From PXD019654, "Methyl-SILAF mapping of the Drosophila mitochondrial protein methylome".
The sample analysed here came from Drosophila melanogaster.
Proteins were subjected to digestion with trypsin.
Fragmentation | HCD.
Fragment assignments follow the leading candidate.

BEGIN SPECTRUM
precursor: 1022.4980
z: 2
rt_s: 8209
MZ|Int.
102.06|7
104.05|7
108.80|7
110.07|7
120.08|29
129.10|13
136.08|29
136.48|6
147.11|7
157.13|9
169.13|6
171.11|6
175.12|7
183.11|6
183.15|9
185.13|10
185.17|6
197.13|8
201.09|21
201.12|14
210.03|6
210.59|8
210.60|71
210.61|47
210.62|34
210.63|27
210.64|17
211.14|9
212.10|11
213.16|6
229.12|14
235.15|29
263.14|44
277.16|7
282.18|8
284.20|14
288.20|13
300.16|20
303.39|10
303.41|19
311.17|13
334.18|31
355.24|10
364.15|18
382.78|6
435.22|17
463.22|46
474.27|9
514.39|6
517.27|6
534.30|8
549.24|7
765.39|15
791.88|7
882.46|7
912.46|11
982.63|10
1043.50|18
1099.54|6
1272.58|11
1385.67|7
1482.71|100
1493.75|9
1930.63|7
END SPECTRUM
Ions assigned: 102.06 (immonium E), 104.05 (immonium M), 120.08 (immonium F), 136.08 (immonium Y), 169.13 (internal VP-CO), 175.12 (y1), 183.15 (internal PL-CO), 197.13 (internal VP), 201.09 (internal AE), 201.12 (internal EV-CO), 211.14 (internal PL), 229.12 (internal EV), 235.15 (a2), 263.14 (b2), 288.20 (y2), 300.16 (internal AEV), 334.18 (b3), 364.15 (internal YAE), 435.22 (a4), 463.22 (b4), 474.27 (y4), 765.39 (y7), 912.46 (y8), 1043.50 (y9), 1272.58 (y11), 1385.67 (y12), 1482.71 (y13)
Candidate: VYAEVPLNDMFGYAGELR (very high)
Monoisotopic mass: 2042.9772 Da
Explained intensity: 54%
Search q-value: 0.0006
Organism: Drosophila melanogaster
Termini: one end was not made by the enzyme
Residues the ladder does not order: V1-Y2, N8-D9, G12-A14, G15-E16